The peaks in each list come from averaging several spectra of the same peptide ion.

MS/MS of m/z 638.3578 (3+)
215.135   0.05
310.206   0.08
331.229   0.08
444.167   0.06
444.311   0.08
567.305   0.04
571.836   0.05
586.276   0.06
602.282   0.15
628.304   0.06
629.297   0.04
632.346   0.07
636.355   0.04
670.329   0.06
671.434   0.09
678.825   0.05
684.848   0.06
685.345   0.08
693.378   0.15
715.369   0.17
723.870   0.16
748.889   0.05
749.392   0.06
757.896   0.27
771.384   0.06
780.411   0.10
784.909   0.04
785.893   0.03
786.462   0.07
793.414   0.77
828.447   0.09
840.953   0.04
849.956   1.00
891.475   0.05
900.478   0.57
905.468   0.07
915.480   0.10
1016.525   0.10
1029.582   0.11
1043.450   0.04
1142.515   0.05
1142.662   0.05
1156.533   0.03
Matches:
1. LTLAENELKDDGAVIIAK (confidence 0.99)
Modified residues: none
Calculated mass: 1912.0517 Da
Share of listed intensity explained: 72%
Backbone bonds with an ion: 12 of 17
Residues the ladder does not order: K9-D10, G12-V14, I16-K18
Ions assigned: 849.956 -> y(16)^2+; 793.414 -> y(15)^2+; 900.478 -> y(17)^2+; 757.896 -> y(14)^2+; 693.378 -> y(13)^2+; 1029.582 -> y(10); 671.434 -> y(7); 331.229 -> y(3); 444.311 -> y(4); 310.206 -> b(3)-H2O; 632.346 -> p-H2O^3+; 786.462 -> y(8); 444.167 -> internal-AENE; 749.392 -> y(14)-NH3^2+; 771.384 -> b(7); 1142.662 -> y(11); 571.836 -> y(11)^2+; 891.475 -> y(17)-H2O^2+; 215.135 -> b(2); 748.889 -> y(14)-H2O^2+; 840.953 -> y(16)-H2O^2+; 636.355 -> y(12)^2+; 784.909 -> y(15)-NH3^2+

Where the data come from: The sample was sourced from Zea mays. Tandem mass spectra were obtained by CID.